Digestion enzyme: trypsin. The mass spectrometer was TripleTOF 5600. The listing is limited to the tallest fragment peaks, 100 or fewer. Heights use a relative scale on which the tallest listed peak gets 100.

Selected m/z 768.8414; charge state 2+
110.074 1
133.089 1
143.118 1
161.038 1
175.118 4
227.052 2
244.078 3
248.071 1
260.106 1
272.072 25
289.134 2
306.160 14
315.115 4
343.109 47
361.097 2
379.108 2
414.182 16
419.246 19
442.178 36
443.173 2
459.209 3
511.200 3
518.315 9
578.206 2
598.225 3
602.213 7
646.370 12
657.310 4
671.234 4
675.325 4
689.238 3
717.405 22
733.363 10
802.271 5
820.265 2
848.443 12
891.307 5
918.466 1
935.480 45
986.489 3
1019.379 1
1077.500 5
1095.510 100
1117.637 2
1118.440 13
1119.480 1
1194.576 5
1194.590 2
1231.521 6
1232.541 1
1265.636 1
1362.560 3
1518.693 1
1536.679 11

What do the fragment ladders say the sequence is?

Precursor (2+) at m/z 768.8414: neutral mass 1535.668 Da.

Reading from the C-terminal end, the y series starts at water plus a proton (19.018):
y1 175.118: +156.100 = R
y2 306.160: +131.042 = M
y3 419.246: +113.086 = L/I
y4 518.315: +99.069 = V
y5 646.370: +128.055 = Q
y6 717.405: +71.035 = A
y7 848.443: +131.038 = M
y8 935.480: +87.037 = S
y9 1095.510: +160.030 = C(+57.02)
y10 1194.576: +99.066 = V
Remaining mass between the last y ion and MH+: 342.10 = a stretch that the mass alone does not identify

Reading from the N-terminal end, the b series starts at a proton (1.007):
b(n) 272.072: +271.065 = a stretch that the mass alone does not identify
b(n) 343.109: +71.037 = A
b(n) 442.178: +99.069 = V
b(n) 602.213: +160.035 = C(+57.02)
b(n) 689.238: +87.025 = S
b(n) 820.265: +131.027 = M
b(n) 891.307: +71.042 = A
b(n) 1019.379: +128.072 = Q
b(n) 1118.440: +99.061 = V
b(n) 1231.521: +113.081 = L/I
b(n) 1362.560: +131.039 = M
Whole peptide (MH+, less water) minus the last b ion: 156.10 = R

Sequence with mass gaps: [gap 271.065]AVC(+57.02)SMAQVLMR. Leu and Ile weigh the same, so both are written L.

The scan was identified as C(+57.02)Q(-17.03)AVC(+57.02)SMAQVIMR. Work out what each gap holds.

271.065: C(+57.02)Q(-17.03), 271.063 by calculation
Whole peptide: calculated 1535.672 Da, measured 1535.668.

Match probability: 90%
Assigned peaks: 175.118 y(1)+, 244.078 a(2)+, 248.071 int(C(+57.02)S), 260.106 int(VC(+57.02)), 272.072 b(2)+, 289.134 y(2)-NH3+, 306.160 y(2)+, 315.115 a(3)+, 343.109 b(3)+, 361.097 int(C(+57.02)SM-H2O), 379.108 int(C(+57.02)SM), 414.182 a(4)+, 419.246 y(3)+, 442.178 b(4)+, 518.315 y(4)+, 602.213 b(5)+, 646.370 y(5)+, 671.234 b(6)-H2O+, 689.238 b(6)+, 717.405 y(6)+, 802.271 b(7)-H2O+, 820.265 b(7)+, 848.443 y(7)+, 891.307 b(8)+, 918.466 y(8)-NH3+, 935.480 y(8)+, 1019.379 b(9)+, 1077.500 y(9)-H2O+, 1095.510 y(9)+, 1118.440 b(10)+, 1194.576 y(10)+, 1231.521 b(11)+, 1265.636 y(11)+, 1362.560 b(12)+, 1536.679 prec+